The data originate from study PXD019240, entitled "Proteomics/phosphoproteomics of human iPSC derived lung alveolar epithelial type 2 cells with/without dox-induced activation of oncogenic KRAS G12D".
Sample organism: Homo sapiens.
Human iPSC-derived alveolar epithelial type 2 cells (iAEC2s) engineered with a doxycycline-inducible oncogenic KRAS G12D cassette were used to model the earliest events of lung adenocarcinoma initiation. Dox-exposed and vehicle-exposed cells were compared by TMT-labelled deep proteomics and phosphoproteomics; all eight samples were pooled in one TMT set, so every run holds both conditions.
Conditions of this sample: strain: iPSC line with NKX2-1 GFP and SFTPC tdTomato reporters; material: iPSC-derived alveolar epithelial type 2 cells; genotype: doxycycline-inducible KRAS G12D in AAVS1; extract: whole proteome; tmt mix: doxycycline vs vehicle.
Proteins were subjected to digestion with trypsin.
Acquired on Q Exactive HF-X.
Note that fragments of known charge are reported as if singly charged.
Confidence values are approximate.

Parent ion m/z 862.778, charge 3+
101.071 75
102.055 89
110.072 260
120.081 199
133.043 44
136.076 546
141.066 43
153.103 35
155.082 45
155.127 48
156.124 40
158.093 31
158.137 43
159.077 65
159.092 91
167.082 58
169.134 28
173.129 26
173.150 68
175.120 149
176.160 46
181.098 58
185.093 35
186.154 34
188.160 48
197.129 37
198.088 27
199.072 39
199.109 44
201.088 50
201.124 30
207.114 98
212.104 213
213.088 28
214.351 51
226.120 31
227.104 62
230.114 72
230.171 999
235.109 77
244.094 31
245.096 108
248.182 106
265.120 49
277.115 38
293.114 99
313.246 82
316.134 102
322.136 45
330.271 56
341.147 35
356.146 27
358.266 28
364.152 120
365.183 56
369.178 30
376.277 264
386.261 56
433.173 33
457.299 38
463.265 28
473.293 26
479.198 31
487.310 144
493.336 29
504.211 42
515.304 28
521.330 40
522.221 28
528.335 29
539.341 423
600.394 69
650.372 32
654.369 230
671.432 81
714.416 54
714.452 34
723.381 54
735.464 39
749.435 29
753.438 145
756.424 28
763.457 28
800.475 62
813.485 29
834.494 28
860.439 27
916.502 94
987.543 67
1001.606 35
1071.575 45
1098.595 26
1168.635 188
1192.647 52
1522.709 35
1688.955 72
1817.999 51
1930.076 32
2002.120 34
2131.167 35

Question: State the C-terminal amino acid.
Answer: Residue: lysine (K).

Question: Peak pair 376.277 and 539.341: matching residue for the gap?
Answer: Observed difference: 163.064. Matching residue: tyrosine (Y). Residue mass: 163.063.

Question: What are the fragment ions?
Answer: 102.06 immonium E | 136.08 immonium Y | 141.07 b2-18 | 159.08 b2 | 212.10 b3-18 | 230.11 b3 | 230.17 tag ion | 316.13 int PM(ox)A | 358.27 y1-18 | 364.15 int AYE | 376.28 y1 | 479.20 int YPM(ox)A | 504.21 b5-18 | 521.33 y2-18 | 522.22 b5 | 539.34 y2 | 600.39 int LEK(tmt) | 650.37 int EK(tmt)Y | 654.37 y3 | 671.43 int ALEK(tmt) | 753.44 y4 | 763.46 int LEK(tmt)Y | 916.50 y5 | 987.54 y6 | 1192.65 b9 | 1930.08 y12-64

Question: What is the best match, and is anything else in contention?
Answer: ASAYEALEK(tmt)YPM(ox)AYVDYK(tmt) (0.90) or ASAYEALEK(tmt)YP(ox)MAYVDYK(tmt) (0.10)

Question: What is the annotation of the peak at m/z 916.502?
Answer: The signal at m/z 916.502 corresponds to y5, namely the last 5 residues (YVDYK), charge 1+.